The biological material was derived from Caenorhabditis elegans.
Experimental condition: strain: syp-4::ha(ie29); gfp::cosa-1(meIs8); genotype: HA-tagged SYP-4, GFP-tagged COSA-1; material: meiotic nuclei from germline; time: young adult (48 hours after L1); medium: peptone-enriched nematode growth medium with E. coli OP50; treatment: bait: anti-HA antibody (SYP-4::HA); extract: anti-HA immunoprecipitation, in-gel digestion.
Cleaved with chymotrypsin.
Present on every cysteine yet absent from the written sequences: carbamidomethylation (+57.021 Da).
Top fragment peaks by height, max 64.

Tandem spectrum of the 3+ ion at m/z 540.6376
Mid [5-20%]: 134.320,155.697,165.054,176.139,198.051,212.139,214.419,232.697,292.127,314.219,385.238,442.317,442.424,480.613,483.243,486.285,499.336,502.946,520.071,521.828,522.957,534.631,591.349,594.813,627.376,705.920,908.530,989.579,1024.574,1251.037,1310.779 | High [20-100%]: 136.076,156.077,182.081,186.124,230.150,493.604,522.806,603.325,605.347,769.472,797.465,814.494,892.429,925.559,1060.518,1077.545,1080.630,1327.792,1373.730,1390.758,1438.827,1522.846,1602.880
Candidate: TKGKKGKTGRPNGQY
Confidence: 99%
Other contenders: none in contention
Modifications: none
Precursor mass error: +0.4 ppm
Bond coverage: 8 of 14
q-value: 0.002
Source protein: Putative rRNA methyltransferase (CELE_H06I04.3, Q9N5N9)
Location: 767-781
Organism: Caenorhabditis elegans
Measured neutral mass: 1618.891 Da
Peptide ends: one end was not made by the enzyme
Residues whose order the peaks leave open: T1-K2, G3-K4, G6-K7, T8-R10, P11-N12
Identified fragments: 136.076 Imm-Y, 182.081 y1, 212.139 b2-H2O, 230.150 b2, 292.127 y2-H2O, 314.219 internal-KGK, 442.317 internal-KGKK, 521.828 b10(2+), 534.631 prec-H2O(3+), 594.813 y11-NH3(2+), 603.325 y11(2+), 627.376 b12(2+), 892.429 y8, 1060.518 y10-NH3, 1077.545 y10, 1310.779 b13, 1373.730 y13-NH3, 1390.758 y13, 1438.827 b14